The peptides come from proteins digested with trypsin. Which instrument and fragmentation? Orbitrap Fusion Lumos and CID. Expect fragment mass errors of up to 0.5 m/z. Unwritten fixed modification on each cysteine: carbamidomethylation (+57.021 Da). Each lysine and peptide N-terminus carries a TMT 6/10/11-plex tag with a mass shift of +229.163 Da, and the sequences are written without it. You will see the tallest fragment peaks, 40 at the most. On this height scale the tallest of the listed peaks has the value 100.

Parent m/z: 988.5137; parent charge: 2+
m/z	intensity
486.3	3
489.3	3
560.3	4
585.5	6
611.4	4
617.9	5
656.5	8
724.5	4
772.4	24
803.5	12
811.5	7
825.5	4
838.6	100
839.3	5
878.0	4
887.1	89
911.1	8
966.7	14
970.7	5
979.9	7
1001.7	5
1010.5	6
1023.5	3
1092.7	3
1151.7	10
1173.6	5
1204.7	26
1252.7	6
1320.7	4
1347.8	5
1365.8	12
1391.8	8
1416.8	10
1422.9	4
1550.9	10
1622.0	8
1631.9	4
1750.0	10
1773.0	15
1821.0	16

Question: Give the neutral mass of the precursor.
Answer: 1975.013 Da, the result of (m/z minus 1.00728) times 2.

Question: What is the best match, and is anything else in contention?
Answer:
1. QQVAFYGQTLGQAQAH [near certain]

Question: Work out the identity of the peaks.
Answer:
m/z 486.3: b(2)+
m/z 585.5: b(3)+
m/z 611.4: y(6)+
m/z 656.5: b(4)+
m/z 724.5: y(7)+
m/z 803.5: b(5)+
m/z 825.5: y(8)+
m/z 966.7: b(6)+
m/z 1010.5: y(10)+
m/z 1023.5: b(7)+
m/z 1151.7: b(8)+
m/z 1173.6: y(11)+
m/z 1252.7: b(9)+
m/z 1320.7: y(12)+
m/z 1347.8: b(10)-H2O+
m/z 1365.8: b(10)+
m/z 1391.8: y(13)+
m/z 1422.9: b(11)+
m/z 1550.9: b(12)+
m/z 1622.0: b(13)+
m/z 1750.0: b(14)+
m/z 1821.0: b(15)+

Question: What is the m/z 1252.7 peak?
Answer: The m/z 1252.7 peak is b(9)+, meaning the first 9 residues (QQVAFYGQT), charge 1+.

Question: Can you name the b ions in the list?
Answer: b2, b3, b4, b5, b6, b7, b8, b9, b10, b11, b12, b13, b14 and b15.

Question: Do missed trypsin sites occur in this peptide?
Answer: Zero missed sites.